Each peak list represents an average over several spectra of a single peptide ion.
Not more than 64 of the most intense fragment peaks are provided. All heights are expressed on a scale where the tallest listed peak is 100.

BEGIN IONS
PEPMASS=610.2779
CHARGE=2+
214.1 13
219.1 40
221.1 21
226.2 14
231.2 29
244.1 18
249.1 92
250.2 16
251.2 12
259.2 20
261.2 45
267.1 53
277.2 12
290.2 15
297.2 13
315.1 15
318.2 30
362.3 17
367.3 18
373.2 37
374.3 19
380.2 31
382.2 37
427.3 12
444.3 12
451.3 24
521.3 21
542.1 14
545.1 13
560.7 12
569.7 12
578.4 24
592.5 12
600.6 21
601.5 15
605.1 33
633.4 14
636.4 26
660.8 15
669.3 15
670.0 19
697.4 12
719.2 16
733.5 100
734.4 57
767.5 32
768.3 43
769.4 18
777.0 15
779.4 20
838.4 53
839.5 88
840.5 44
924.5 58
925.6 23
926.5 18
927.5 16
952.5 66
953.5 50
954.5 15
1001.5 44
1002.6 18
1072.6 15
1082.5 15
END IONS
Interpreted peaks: 261.2 is y2; 374.3 is y3; 521.3 is y4; 636.4 is y5; 767.5 is y6; 838.4 is y7; 1001.5 is y8; 1072.6 is y9; 219.1 is b2; 382.2 is b3; 244.1 is y2-NH3; 1002.6 is y8+i
Possible peptides:
1. M[+15.9949]AYAMDFINK (0.99)
Mods: oxidation on M1
Calculated monoisotopic mass: 1218.5413 Da
Matched intensity: 21%
Bonds covered: 8 of 9
Source protein: ATP-dependent lipid A-core flippase (msbA, P60752)
Position in protein: 456-465
Species: Escherichia coli
Residues whose order the peaks leave open: N9-K10

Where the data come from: Organism of origin: Escherichia coli. Note that fragmentation was by HCD. Low-resolution MS/MS; allow 0.5 m/z on fragment masses.